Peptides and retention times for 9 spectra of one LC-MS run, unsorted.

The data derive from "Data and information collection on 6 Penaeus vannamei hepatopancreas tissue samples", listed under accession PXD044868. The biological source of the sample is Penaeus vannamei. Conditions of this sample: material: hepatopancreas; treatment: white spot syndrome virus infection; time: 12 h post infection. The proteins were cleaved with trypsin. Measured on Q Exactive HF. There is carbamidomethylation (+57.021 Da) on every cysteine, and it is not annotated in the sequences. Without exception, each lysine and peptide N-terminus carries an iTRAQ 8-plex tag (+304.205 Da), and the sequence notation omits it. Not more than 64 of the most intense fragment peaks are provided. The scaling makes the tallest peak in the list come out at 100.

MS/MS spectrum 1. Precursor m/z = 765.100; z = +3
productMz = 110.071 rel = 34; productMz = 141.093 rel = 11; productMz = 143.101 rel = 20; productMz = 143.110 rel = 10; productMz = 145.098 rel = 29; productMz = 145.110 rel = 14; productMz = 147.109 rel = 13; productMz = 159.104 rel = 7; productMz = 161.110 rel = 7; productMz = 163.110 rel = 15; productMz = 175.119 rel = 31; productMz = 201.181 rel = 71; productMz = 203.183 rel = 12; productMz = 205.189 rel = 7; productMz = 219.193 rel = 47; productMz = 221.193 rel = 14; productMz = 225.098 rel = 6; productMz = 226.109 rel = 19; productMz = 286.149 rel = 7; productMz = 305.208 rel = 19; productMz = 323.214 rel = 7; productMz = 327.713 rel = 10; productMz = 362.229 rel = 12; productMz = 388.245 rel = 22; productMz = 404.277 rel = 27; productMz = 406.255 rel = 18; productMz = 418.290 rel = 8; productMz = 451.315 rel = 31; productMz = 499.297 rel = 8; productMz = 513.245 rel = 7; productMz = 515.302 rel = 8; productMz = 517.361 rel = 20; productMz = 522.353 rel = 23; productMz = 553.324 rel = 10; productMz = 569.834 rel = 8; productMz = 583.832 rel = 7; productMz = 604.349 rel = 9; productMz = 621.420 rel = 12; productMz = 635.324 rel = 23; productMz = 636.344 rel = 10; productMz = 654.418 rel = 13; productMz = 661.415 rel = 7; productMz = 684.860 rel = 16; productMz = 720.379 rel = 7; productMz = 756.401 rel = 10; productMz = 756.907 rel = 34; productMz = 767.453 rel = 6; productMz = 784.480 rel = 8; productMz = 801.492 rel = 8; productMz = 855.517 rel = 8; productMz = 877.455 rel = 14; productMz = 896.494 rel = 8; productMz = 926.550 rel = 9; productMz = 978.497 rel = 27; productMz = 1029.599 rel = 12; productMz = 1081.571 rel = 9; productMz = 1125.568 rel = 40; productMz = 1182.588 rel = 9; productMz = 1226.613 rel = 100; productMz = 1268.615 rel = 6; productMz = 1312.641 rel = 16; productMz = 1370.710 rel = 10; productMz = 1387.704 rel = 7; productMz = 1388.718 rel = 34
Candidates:
1. VLHFLDHSNAAYVAK | 0.99
Assigned peaks:
451.315	y1
522.353	y2
621.420	y3
784.480	y4
855.517	y5
926.550	y6
404.277	b1
517.361	b2
654.418	b3
327.713	b3++
801.492	b4
1029.599	b6
515.302	b6++
583.832	b7++
767.453	y4-NH3
877.455	b13-H2O++
513.245	HFLD internal
110.071	Imm-H
305.208	intact tag
Eluted at 45.0 min

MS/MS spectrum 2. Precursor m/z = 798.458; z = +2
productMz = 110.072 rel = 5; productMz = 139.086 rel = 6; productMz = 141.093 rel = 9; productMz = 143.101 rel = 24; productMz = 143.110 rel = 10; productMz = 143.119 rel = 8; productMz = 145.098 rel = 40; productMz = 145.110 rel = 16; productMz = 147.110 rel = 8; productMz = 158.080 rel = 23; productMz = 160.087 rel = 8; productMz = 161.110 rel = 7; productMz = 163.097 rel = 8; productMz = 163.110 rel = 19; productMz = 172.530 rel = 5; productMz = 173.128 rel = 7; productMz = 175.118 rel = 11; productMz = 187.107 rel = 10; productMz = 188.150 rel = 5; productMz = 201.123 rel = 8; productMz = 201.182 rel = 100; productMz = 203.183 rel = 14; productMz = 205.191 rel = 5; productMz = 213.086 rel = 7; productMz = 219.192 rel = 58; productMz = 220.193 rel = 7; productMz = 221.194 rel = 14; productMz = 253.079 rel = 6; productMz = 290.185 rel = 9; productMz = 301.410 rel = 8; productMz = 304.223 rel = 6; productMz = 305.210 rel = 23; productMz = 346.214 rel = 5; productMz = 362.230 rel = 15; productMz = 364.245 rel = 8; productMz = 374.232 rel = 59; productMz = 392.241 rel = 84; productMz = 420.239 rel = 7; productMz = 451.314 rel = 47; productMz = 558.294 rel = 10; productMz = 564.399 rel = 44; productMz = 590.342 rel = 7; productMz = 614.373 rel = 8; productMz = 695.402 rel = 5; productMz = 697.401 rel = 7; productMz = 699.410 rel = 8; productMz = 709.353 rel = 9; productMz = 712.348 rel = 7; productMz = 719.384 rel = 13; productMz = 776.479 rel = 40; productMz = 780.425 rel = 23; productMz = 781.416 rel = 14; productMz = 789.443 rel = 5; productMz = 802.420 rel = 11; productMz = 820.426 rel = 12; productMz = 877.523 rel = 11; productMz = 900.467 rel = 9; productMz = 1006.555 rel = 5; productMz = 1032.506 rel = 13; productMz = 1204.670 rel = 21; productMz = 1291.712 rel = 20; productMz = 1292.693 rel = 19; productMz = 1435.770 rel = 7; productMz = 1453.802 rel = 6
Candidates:
1. SPTETPDLK | 0.99
Assigned peaks:
451.314	y1
564.399	y2
776.479	y4
877.523	y5
1006.555	y6
1204.670	y8
392.241	b1
590.342	b3
719.384	b4
820.426	b5
1032.506	b7
802.420	b5-H2O
364.245	a1
789.443	prec-H2O++
305.210	intact tag
Eluted at 27.6 min

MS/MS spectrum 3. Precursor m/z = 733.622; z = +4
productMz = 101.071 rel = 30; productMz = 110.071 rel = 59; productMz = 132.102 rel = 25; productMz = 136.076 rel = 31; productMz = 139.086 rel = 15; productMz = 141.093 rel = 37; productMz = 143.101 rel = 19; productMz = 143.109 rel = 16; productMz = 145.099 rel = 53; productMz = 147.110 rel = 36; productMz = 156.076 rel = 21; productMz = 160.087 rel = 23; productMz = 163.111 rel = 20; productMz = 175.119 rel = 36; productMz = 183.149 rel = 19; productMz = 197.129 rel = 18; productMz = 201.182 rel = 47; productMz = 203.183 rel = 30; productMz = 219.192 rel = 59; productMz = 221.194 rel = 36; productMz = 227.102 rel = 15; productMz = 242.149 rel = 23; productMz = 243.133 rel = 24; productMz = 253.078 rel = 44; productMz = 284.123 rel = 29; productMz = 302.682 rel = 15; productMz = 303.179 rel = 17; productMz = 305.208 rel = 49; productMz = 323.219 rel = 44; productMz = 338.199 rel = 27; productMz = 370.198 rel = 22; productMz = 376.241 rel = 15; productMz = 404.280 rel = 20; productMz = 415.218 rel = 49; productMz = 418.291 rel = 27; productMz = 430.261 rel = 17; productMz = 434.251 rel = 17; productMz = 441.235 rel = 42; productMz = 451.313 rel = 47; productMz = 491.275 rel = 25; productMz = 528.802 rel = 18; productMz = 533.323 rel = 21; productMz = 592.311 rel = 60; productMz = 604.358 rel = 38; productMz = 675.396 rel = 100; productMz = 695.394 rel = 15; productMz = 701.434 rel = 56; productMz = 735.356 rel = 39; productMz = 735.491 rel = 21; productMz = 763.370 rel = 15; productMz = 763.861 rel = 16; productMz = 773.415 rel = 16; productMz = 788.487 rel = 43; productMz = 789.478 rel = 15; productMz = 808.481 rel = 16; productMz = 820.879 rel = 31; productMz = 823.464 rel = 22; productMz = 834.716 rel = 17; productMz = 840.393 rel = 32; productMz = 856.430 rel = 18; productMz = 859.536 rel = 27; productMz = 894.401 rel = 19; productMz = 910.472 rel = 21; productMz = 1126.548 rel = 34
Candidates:
1. VEAALAQSAFNGDNISEHEVEIQR | 0.99
Assigned peaks:
175.119	y1
303.179	y2
773.415	y6
910.472	y7
1126.548	y9
763.370	y13++
404.280	b1
533.323	b2
604.358	b3
675.396	b4
788.487	b5
101.071	Imm-Q
110.071	Imm-H
Eluted at 47.6 min

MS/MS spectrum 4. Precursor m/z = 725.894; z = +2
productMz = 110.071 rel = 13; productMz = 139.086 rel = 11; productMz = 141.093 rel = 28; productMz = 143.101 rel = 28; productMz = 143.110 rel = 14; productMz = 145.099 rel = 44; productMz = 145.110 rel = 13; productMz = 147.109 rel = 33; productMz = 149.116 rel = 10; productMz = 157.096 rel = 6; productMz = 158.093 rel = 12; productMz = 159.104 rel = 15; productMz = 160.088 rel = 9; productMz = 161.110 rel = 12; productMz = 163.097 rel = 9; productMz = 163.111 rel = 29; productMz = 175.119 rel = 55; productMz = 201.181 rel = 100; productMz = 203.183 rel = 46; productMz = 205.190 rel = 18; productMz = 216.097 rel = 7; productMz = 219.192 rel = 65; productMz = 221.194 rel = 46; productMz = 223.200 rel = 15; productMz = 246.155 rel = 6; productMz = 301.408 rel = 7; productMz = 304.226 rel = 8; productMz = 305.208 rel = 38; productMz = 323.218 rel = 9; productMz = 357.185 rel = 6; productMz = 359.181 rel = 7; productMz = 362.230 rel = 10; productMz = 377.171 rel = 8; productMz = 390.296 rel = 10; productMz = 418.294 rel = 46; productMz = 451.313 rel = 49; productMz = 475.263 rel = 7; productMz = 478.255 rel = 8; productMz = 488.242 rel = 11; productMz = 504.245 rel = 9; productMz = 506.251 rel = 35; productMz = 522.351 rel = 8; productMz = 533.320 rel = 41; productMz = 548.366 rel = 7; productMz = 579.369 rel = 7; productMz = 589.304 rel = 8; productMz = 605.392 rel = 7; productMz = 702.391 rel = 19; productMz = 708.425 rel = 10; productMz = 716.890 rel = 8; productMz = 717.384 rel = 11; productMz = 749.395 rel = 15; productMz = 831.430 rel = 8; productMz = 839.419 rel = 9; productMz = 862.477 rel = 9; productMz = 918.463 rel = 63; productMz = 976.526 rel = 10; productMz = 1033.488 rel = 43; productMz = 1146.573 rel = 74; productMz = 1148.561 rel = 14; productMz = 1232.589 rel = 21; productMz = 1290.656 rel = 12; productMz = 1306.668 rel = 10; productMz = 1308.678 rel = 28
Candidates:
1. LDSELNTQAR | 0.99
Assigned peaks:
175.119	y1
246.155	y2
475.263	y4
589.304	y5
702.391	y6
831.430	y7
918.463	y8
1033.488	y9
418.294	b1
533.320	b2
749.395	b4
862.477	b5
976.526	b6
158.093	y1-NH3
357.185	y3-NH3
390.296	a1
716.890	prec-H2O++
717.384	prec-NH3++
Eluted at 30.6 min

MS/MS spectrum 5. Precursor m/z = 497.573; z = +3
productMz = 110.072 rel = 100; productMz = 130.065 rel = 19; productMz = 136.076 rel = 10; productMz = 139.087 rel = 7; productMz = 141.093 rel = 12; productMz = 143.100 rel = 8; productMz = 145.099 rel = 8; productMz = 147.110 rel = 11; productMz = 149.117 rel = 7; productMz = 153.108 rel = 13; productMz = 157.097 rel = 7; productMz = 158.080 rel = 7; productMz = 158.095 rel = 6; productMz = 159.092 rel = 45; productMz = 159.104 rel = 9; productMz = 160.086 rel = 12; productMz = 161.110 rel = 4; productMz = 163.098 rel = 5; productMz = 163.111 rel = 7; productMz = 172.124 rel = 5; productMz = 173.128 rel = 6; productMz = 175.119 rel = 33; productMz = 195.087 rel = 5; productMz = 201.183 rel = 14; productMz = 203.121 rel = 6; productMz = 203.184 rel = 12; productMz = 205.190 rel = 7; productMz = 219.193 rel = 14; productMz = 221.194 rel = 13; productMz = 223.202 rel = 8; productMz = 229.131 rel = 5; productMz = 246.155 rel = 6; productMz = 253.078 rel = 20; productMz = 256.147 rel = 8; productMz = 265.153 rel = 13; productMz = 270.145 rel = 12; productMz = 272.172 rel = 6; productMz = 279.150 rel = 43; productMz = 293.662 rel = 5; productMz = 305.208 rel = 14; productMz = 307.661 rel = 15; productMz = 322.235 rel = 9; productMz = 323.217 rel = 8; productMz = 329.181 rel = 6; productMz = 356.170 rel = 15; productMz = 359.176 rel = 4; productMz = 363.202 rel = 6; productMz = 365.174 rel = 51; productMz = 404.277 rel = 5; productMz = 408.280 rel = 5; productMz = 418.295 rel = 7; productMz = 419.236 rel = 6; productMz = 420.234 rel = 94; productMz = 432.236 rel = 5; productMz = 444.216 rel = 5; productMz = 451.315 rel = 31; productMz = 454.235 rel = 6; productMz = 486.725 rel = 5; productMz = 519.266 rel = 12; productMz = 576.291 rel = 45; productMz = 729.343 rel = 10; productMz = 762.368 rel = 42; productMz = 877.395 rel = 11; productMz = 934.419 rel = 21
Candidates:
1. DHGDWGSWAR | 0.99
Assigned peaks:
175.119	y1
246.155	y2
432.236	y3
519.266	y4
576.291	y5
762.368	y6
877.395	y7
934.419	y8
420.234	b1
279.150	b2++
307.661	b3++
729.343	b4
365.174	b4++
486.725	b6++
158.095	y1-NH3
229.131	y2-NH3
270.145	b2-H2O++
356.170	b4-H2O++
195.087	HG internal
110.072	Imm-H
159.092	Imm-W
Eluted at 32.2 min

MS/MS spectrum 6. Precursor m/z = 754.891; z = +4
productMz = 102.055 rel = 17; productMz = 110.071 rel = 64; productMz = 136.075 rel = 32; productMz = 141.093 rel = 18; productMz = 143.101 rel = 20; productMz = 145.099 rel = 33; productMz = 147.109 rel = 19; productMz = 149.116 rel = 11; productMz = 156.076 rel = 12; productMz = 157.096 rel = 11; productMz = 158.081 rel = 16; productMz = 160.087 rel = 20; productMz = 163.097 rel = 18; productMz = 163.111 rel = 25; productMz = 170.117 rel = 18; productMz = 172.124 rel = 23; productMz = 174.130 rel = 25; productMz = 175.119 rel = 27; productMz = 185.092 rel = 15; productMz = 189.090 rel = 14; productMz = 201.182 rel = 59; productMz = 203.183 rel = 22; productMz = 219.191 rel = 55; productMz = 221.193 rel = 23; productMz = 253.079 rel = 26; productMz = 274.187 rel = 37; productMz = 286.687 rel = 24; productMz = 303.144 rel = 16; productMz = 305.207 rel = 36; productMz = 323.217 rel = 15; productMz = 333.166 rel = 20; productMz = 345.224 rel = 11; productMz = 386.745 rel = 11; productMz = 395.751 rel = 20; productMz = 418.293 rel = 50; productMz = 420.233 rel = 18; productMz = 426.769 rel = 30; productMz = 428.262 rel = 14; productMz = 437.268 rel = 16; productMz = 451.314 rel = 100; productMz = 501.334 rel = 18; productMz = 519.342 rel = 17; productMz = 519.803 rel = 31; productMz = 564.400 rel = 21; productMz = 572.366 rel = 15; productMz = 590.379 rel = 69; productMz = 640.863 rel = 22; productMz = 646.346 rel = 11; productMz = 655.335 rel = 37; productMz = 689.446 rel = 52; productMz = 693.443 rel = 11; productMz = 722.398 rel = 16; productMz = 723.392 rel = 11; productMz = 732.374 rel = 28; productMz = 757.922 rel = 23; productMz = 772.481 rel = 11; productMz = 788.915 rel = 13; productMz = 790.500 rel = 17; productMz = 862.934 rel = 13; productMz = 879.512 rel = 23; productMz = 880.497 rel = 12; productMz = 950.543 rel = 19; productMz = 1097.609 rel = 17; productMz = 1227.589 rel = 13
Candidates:
1. ITAVTTSGEEM[+15.9949]IGDGHFAGEEIK | 0.99
Assigned peaks:
451.314	y1
564.400	y2
693.443	y3
879.512	y5
950.543	y6
1097.609	y7
646.346	y9++
732.374	y11++
788.915	y12++
418.293	b1
519.342	b2
590.379	b3
689.446	b4
790.500	b5
274.187	y2-NH3++
501.334	b2-H2O
572.366	b3-H2O
772.481	b5-H2O
102.055	Imm-E
110.071	Imm-H
Eluted at 42.8 min

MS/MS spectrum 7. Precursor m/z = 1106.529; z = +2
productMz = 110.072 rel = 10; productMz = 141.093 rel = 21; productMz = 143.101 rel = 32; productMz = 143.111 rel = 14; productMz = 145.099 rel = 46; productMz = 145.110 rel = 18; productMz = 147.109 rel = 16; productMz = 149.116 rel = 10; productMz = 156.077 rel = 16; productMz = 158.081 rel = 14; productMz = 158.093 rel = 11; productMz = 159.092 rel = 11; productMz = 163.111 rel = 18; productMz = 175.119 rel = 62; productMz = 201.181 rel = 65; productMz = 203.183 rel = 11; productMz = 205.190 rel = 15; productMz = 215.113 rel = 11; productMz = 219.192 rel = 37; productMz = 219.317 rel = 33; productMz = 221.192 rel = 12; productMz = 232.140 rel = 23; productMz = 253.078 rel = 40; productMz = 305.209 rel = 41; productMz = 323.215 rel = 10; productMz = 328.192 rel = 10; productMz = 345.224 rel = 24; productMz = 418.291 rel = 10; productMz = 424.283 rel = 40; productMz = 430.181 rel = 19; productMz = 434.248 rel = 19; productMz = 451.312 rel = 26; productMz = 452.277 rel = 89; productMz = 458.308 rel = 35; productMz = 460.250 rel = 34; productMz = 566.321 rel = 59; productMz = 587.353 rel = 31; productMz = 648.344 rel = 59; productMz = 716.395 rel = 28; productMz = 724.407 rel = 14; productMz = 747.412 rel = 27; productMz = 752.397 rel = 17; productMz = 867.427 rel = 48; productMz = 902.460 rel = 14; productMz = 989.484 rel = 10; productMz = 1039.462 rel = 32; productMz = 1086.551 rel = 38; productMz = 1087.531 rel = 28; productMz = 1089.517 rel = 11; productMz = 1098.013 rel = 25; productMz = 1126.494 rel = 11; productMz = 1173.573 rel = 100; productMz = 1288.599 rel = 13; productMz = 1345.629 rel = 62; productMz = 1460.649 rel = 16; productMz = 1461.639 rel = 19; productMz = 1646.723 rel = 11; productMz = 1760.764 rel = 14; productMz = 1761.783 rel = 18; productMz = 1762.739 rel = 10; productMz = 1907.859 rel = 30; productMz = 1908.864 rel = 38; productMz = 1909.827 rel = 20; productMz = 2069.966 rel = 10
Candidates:
1. FNWDGDSPSGEEEILGR | 0.99
Assigned peaks:
175.119	y1
232.140	y2
345.224	y3
458.308	y4
587.353	y5
716.395	y6
902.460	y8
989.484	y9
1086.551	y10
1173.573	y11
1288.599	y12
1345.629	y13
1460.649	y14
1646.723	y15
1760.764	y16
452.277	b1
566.321	b2
752.397	b3
867.427	b4
1039.462	b6
1126.494	b7
158.093	y1-NH3
215.113	y2-NH3
328.192	y3-NH3
424.283	a1
724.407	a3
1098.013	prec-NH3++
159.092	Imm-W
Eluted at 47.2 min

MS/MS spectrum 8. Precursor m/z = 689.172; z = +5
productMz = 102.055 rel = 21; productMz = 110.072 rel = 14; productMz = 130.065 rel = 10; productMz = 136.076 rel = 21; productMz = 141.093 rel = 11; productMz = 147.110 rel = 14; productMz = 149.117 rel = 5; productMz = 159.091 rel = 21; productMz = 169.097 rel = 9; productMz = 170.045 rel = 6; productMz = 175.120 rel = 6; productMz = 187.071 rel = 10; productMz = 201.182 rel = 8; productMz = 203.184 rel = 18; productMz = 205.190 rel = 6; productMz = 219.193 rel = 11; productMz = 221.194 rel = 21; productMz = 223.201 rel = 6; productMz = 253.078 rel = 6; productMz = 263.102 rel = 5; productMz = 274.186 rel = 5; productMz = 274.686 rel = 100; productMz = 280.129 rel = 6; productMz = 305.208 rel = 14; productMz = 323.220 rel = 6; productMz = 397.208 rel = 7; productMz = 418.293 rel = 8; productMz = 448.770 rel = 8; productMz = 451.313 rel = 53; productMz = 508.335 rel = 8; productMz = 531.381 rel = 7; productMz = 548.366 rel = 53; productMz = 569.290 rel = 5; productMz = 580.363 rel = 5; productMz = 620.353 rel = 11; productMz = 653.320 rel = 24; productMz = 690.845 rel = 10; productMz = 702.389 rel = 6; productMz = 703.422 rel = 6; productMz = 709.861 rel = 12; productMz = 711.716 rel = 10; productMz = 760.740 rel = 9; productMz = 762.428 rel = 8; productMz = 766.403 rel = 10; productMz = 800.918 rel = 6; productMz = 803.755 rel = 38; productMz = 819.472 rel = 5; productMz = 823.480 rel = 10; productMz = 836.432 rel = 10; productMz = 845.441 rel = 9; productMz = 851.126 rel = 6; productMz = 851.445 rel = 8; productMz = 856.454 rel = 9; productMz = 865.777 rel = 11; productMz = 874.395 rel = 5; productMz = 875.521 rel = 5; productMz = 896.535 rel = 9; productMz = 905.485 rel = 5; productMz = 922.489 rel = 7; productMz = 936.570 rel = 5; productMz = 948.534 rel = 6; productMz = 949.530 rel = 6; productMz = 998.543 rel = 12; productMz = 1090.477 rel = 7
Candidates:
1. TVDLGDKGEIIMDHFEWLGEPK | 0.99
Assigned peaks:
451.313	y1
548.366	y2
274.686	y2++
620.353	b3
905.485	b6
762.428	b9++
875.521	b11++
998.543	b13++
711.716	b14+++
760.740	b15+++
803.755	b16+++
865.777	b17+++
922.489	b19+++
187.071	GE internal
397.208	LGEP internal
102.055	Imm-E
110.072	Imm-H
159.091	Imm-W
Eluted at 53.8 min

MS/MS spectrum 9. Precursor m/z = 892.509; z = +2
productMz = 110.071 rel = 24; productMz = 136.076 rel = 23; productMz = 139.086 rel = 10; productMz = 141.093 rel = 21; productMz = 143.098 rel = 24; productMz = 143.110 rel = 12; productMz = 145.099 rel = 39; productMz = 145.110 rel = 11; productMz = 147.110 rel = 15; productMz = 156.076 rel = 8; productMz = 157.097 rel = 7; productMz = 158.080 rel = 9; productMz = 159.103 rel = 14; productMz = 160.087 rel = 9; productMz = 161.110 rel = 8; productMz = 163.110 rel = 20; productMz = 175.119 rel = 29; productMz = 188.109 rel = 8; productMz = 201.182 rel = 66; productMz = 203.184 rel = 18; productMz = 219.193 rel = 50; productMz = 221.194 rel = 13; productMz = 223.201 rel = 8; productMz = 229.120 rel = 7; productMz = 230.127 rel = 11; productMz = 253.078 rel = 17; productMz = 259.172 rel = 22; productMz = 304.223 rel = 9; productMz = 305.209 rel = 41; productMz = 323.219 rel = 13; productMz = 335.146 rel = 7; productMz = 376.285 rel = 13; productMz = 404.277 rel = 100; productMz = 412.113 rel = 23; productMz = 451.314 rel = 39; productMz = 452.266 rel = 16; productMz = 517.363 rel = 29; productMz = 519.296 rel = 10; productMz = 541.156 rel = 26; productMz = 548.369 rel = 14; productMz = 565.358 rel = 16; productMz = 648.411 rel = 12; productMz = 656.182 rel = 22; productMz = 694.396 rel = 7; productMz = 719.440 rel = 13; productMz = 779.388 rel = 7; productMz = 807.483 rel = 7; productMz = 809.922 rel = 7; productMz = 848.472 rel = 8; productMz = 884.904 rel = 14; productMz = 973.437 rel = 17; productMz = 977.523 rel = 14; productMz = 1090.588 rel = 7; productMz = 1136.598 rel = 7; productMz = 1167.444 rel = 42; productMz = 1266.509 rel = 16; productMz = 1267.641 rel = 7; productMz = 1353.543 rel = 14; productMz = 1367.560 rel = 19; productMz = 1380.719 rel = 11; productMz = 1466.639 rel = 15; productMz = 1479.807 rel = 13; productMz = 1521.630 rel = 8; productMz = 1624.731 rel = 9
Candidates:
1. VIMAEELENK | 0.99
Assigned peaks:
451.314	y1
565.358	y2
694.396	y3
807.483	y4
1136.598	y7
1267.641	y8
1380.719	y9
404.277	b1
517.363	b2
648.411	b3
719.440	b4
848.472	b5
977.523	b6
1090.588	b7
376.285	a1
305.209	intact tag
Eluted at 45.2 min